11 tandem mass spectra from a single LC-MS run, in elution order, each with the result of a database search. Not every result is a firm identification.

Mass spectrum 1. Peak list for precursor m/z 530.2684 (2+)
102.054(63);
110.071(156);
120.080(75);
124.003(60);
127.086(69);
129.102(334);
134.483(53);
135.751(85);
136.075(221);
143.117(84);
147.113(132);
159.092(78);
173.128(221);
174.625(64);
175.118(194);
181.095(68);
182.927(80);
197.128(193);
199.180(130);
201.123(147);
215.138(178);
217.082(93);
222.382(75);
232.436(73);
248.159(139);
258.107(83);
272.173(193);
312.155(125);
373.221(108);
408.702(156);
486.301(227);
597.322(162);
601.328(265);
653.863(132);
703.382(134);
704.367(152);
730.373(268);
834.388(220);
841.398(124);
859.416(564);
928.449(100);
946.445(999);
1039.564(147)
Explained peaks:
* 946.445 = y8
* 859.416 = y7
* 730.373 = y6
* 601.328 = y5
* 486.301 = y4
* 173.128 = a2
* 175.118 = y1
* 197.128 = LT-H2O internal
* 272.173 = y2
* 215.138 = LT internal
* 201.123 = b2
* 312.155 = b3-H2O
* 841.398 = y7-H2O
* 373.221 = y3
* 928.449 = y8-H2O
* 217.082 = SE internal
* 102.054 = imm E
Candidate peptides:
- ISEEDLTPR (0.99)
Monoisotopic mass: 1058.5244 Da; Error: -2.0 ppm

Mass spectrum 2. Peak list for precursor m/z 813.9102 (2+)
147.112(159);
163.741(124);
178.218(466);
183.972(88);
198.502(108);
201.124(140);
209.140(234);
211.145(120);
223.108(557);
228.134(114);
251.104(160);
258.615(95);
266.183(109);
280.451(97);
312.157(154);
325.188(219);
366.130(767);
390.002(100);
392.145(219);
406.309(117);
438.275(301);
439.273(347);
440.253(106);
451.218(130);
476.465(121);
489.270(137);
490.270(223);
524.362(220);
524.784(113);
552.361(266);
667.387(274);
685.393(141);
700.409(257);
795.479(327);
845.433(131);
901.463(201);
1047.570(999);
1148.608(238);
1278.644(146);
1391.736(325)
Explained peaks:
* 1047.570 = y8
* 366.130 = b3
* 223.108 = a2
* 1148.608 = y9
* 490.270 = VDKF internal
* 251.104 = b2
* 147.112 = y1
* 312.157 = PVD internal
* 440.253 = PVDK internal
Candidate peptides:
- SYDLTPVDKFWQK (0.90)
Monoisotopic mass: 1625.8090 Da; Error: -1.9 ppm

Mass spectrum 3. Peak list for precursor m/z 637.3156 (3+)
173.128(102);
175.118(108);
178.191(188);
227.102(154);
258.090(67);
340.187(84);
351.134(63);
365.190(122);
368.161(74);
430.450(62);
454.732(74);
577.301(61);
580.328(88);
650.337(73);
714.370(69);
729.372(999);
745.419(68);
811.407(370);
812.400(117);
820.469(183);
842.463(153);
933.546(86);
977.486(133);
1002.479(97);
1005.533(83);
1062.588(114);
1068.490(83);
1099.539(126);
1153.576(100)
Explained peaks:
* 729.372 = y5
* 811.407 = b8
* 842.463 = y6
* 1099.539 = y8
* 365.190 = y5++
* 175.118 = y1
* 1002.479 = y7
* 1068.490 = b10
* 454.732 = b9++
* 258.090 = PC(+57.02) internal
Candidate peptides:
- ERPGLGSNPC(+57.02)IPFFYR (0.90)
Monoisotopic mass: 1908.9305 Da; Error: -2.9 ppm

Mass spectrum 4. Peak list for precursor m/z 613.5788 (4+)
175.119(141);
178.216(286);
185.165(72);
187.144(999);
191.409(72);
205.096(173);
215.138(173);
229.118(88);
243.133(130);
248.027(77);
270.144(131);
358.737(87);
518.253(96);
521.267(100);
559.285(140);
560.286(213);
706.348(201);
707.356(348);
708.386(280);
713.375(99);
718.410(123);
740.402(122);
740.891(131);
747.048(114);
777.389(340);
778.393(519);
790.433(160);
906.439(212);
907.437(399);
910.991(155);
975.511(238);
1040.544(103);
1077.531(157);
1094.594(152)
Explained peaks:
* 187.144 = a2
* 975.511 = y16++
* 215.138 = b2
* 910.991 = y15++
* 1094.594 = y9
* 175.119 = y1
* 740.402 = y12++
Candidate peptides:
- TISSLEEIVEKQGDTIEYLKR (0.90)
Monoisotopic mass: 2450.2904 Da; Error: -1.8 ppm

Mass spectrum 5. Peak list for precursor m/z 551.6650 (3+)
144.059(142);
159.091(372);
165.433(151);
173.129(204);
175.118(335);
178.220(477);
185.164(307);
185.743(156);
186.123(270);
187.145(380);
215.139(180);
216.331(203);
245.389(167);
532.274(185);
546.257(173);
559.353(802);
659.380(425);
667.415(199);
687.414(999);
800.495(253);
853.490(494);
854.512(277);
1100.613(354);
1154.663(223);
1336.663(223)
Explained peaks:
* 687.414 = y6
* 559.353 = y5
* 853.490 = b8
* 187.145 = TL-CO internal
* 159.091 = imm W
* 175.118 = y1
* 186.123 = GK internal
* 800.495 = y7
* 1154.663 = y10
* 173.129 = a2
* 667.415 = b7
* 215.139 = TL internal
Candidate peptides:
- VTGKIPAWLQGTLLR (0.90)
Monoisotopic mass: 1651.9774 Da; Error: -2.5 ppm

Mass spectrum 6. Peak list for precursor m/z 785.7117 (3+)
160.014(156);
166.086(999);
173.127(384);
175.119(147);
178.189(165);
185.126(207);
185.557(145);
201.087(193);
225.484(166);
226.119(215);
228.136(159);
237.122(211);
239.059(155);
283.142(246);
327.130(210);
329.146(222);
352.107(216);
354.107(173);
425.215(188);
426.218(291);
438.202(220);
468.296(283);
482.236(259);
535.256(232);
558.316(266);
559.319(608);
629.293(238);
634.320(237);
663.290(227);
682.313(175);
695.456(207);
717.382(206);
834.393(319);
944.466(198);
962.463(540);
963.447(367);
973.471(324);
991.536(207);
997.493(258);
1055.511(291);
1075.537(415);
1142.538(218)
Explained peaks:
* 166.086 = y1
* 962.463 = b9
* 1075.537 = b10
* 834.393 = b8
* 283.142 = GPQ internal
* 634.320 = b6
* 535.256 = b5
* 329.146 = AEQ internal
* 237.122 = y2
* 944.466 = b9-H2O
* 425.215 = PQAQ internal
Candidate peptides:
- YDGKAVAEQLFGPQAQAENTAF (0.90)
Monoisotopic mass: 2354.1179 Da; Error: -2.0 ppm

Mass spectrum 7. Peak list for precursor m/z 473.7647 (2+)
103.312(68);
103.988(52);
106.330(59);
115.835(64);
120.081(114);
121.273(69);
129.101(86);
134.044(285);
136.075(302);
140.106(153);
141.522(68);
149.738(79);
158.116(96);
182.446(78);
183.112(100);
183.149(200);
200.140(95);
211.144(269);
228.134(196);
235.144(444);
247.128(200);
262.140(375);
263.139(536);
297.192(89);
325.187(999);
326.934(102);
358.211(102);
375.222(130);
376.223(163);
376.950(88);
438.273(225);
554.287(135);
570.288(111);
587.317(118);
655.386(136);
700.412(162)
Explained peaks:
* 136.075 = imm Y
* 134.044 = y1
* 247.128 = y2
* 700.412 = b6
* 587.317 = b5
* 570.288 = b5-NH3
Candidate peptides:
- YPNLVLLD (0.90)
Monoisotopic mass: 945.5171 Da; Error: -2.4 ppm

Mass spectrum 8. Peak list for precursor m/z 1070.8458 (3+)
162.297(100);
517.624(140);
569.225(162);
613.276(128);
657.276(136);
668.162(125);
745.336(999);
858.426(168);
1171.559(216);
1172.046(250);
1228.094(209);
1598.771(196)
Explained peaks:
* 745.336 = y7
* 1171.559 = y22++
* 1228.094 = y23++
* 858.426 = y8
* 569.225 = b6-NH3
* 657.276 = b7
Candidate peptides:
- AAEEANAVLGLDTQGDHMVMLSVIPGEAEDK (0.60)

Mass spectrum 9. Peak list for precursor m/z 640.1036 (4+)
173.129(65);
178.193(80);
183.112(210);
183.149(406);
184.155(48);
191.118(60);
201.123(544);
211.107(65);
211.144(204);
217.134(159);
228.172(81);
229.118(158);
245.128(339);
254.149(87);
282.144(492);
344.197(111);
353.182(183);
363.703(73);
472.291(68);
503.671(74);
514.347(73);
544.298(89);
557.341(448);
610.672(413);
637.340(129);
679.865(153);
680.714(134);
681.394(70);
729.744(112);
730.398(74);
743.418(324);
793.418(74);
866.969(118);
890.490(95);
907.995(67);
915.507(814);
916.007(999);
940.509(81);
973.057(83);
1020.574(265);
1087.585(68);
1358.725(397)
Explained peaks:
* 916.007 = y15++ 13C
* 915.507 = y15++
* 201.123 = a2
* 282.144 = b3-H2O
* 557.341 = y5
* 610.672 = y15+++
* 183.149 = PL-CO internal
* 1358.725 = y11
* 245.128 = FP internal
* 743.418 = y6
* 1020.574 = y17++
* 211.144 = PL internal
* 353.182 = b4-H2O
* 217.134 = FP-CO internal
* 229.118 = b2
* 679.865 = y11++
* 680.714 = y17+++
* 729.744 = y18+++
* 344.197 = PFV internal
* 890.490 = y7
* 228.172 = VK internal
* 363.703 = y6-NH3++
* 472.291 = PFVK internal
* 907.995 = b16++
* 211.107 = b2-H2O
Candidate peptides:
- EVAAFPLPFVKPENKFWPTIAR (0.90)
Monoisotopic mass: 2556.3893 Da; Error: -1.6 ppm

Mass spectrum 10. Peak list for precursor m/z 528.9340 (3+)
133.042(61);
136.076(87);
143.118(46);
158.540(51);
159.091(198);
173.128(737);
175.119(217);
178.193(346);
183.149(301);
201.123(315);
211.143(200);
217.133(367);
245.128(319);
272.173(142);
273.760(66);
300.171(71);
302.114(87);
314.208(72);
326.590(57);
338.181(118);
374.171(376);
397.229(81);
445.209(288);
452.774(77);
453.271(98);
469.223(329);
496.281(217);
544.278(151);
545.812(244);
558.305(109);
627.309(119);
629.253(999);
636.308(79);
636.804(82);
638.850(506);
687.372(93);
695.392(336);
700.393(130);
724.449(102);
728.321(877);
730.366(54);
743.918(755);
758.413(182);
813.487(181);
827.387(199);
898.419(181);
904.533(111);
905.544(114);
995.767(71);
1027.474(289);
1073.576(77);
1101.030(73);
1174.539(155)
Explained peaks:
* 629.253 = y4
* 728.321 = y5
* 173.128 = a2
* 374.171 = PFE internal
* 217.133 = PF-CO internal
* 469.223 = y3
* 245.128 = PF internal
* 201.123 = b2
* 183.149 = LP-CO internal
* 1027.474 = y8
* 445.209 = PFEA internal
* 175.119 = y1
* 211.143 = LP internal
* 827.387 = y6
* 758.413 = b7
* 898.419 = y7
* 1174.539 = y9
* 544.278 = PFEAV internal
* 338.181 = y2
* 687.372 = b6
* 136.076 = imm Y
* 636.804 = y10++ 13C
* 636.308 = y10++
* 314.208 = b3
* 133.042 = imm C(cam)
Candidate peptides:
- SILPFEAVVC(+57.02)MYR (0.99)
Monoisotopic mass: 1583.7840 Da; Error: -2.4 ppm

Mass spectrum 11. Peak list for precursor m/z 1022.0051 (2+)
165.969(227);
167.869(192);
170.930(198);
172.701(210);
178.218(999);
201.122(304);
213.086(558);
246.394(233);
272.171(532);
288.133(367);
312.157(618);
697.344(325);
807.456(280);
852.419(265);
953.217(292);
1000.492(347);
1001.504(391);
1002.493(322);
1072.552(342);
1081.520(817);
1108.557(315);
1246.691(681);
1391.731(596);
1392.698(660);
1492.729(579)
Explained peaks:
* 1391.731 = y12
* 1108.557 = y9
* 201.122 = b2
* 807.456 = y7
Candidate peptides:
- LSYSNSPSVWDTFIEGLK (0.60)

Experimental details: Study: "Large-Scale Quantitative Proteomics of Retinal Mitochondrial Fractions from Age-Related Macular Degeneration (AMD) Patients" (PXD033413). The origin of the sample is Homo sapiens. Recorded for this sample: material: retinal pigment epithelium, organelle-enriched fraction; clinical group: no AMD (Minnesota Grading System stage 1). Proteins were subjected to digestion with trypsin. MS/MS acquired on Orbitrap Fusion Lumos.